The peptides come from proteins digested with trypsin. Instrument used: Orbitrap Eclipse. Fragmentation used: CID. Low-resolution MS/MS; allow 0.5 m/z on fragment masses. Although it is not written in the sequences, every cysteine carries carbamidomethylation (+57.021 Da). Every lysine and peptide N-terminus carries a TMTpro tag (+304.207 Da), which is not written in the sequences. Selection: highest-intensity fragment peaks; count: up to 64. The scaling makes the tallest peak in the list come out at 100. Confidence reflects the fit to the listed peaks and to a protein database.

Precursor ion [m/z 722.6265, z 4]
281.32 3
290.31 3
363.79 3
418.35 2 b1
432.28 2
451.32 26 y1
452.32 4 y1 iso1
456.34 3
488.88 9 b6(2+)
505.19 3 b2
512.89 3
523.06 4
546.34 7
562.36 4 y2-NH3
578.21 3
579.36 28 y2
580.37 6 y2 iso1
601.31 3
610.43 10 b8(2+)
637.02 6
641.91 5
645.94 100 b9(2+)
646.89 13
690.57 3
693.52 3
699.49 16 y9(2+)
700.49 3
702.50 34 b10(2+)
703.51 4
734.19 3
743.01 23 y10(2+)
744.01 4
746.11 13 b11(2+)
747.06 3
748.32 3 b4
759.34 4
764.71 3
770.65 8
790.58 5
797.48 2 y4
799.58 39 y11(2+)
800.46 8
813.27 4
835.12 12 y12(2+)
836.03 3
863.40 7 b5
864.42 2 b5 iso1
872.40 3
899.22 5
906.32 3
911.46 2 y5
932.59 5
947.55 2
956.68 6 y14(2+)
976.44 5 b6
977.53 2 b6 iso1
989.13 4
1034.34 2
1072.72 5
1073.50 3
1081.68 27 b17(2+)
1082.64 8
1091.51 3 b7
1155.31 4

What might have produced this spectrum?
LSDQDLDQALSDEELNAFQK
Certainty: 0.99
Not ruled out: none close

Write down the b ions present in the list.
b1, b2, b4, b5, b6, b7, b8, b9, b10, b11 and b17.